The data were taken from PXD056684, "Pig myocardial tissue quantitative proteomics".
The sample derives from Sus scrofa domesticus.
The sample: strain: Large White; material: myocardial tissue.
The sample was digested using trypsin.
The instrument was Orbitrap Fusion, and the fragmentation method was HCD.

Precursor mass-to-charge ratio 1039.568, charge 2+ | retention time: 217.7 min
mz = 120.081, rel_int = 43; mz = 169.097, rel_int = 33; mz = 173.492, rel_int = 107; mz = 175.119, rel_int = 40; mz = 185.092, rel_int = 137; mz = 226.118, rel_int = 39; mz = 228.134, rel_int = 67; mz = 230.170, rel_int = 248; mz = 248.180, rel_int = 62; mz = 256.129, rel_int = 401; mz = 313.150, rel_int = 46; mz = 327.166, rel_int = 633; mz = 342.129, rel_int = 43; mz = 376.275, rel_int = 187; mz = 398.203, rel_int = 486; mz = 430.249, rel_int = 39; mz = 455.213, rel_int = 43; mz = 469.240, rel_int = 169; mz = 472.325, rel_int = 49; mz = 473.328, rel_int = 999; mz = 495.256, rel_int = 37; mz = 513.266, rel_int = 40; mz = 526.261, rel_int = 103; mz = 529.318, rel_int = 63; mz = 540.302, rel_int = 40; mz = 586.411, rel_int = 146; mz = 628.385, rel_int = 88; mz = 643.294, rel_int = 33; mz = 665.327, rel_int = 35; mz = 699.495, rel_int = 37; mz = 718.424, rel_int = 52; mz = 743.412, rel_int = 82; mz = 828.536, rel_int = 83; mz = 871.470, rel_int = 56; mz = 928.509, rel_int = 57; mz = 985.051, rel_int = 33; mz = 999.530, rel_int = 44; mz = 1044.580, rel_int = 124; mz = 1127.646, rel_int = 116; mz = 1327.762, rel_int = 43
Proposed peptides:
- [Acetyl]-AAAAAAGPGASLSPDELLPK[TMT6plex]: 99%
Modified residues: acetylation on the N-terminus and a TMT 6/10/11-plex tag on K20
Formula: C89[13C]4H153N22[15N]O30
Share of listed intensity explained: 78%
Precursor neutral mass: 2077.121 Da
Stretches of unproven order: A1-A2, P8-A10, S11-L12, S13-D15
Assigned peaks:
376.275,y(1)
473.328,y(2)
586.411,y(3)
699.495,y(4)
828.536,y(5)
1127.646,y(8)
1327.762,y(10)
185.092,b(2)
256.129,b(3)
327.166,b(4)
398.203,b(5)
469.240,b(6)
526.261,b(7)
228.134,a(3)
226.118,internal AGP
313.150,internal PGAS
342.129,internal PDE
455.213,internal PDEL
513.266,internal PGASLS
230.170,cleaved tag
Probably co-isolated: [TMT6plex]-AEVVDQQDNTLSLQLSTPASAPIGLYR (3+), giving y(1) 175.119, b(2) 430.249, b(3) 529.318, b(4) 628.385, y(6) 718.424, b(5) 743.412, b(6) 871.470, b(7) 999.530, y(10) 1044.580